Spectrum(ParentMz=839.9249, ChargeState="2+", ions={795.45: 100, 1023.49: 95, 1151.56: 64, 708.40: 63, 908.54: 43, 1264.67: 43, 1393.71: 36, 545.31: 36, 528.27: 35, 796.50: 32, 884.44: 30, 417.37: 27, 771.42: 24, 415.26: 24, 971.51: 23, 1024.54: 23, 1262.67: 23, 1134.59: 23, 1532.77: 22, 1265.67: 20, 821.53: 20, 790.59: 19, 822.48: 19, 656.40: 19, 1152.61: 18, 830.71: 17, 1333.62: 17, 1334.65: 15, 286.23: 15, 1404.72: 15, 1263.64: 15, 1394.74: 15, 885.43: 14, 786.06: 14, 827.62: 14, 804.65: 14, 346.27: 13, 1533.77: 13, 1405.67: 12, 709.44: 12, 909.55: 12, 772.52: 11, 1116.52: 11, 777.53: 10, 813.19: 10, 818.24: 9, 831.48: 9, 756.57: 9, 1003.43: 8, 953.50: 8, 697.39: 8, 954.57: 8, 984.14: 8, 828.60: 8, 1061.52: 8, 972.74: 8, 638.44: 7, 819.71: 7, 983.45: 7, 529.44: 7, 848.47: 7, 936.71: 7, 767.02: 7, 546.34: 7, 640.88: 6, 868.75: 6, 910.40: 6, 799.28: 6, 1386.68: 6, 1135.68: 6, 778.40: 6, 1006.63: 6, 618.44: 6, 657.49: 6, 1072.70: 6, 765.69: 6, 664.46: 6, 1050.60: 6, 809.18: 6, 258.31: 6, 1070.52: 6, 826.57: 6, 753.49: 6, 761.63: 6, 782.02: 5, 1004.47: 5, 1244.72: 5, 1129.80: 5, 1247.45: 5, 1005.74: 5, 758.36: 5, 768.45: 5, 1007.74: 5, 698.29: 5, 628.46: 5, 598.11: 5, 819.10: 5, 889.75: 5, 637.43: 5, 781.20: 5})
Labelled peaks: b2 = 286.23, y3 = 346.27, b3 = 415.26, y4 = 417.37, b4 = 528.27, b4 13C = 529.44, y5 = 545.31, y5 13C = 546.34, a5 = 628.46, b5-H2O = 638.44, b5 = 656.40, b5 13C = 657.49, y12++ = 697.39, y6 = 708.40, y6 13C = 709.44, b6-H2O = 753.49, b6 = 771.42, b6 13C = 772.52, y13++ = 790.59, y7 = 795.45, y7 13C = 796.50, b7 = 884.44, b7 13C = 885.43, y8 = 908.54, y8 13C = 909.55, b8-H2O = 953.50, b8 = 971.51, y9 = 1023.49, y9 13C = 1024.54, b9-H2O = 1116.52, b9 = 1134.59, b9 13C = 1135.68, y10 = 1151.56, y10 13C = 1152.61, b10-H2O = 1244.72, b10 = 1262.67, b10 13C = 1263.64, y11 = 1264.67, y11 13C = 1265.67, b11 = 1333.62, b11 13C = 1334.65, b12-H2O = 1386.68, y12 = 1393.71, y12 13C = 1394.74, b12 = 1404.72, b12 13C = 1405.67, b13 = 1532.77, b13 13C = 1533.77
Peptide call: VWELQDLSYQAAQK (confident, 99%)
Molecular formula: C76H115N19O24
Share of listed intensity explained: 74%
Backbone bonds with an ion: 13 of 13
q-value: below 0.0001
Precursor neutral mass: 1677.835 Da
Residues whose order the peaks leave open: none

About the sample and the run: Species: Magallana gigas. Experimental condition: material: gill mitochondria; extract: phosphoprotein-enriched mitochondrial proteins. enzyme=trypsin. Low-resolution MS/MS; allow 0.5 m/z on fragment masses.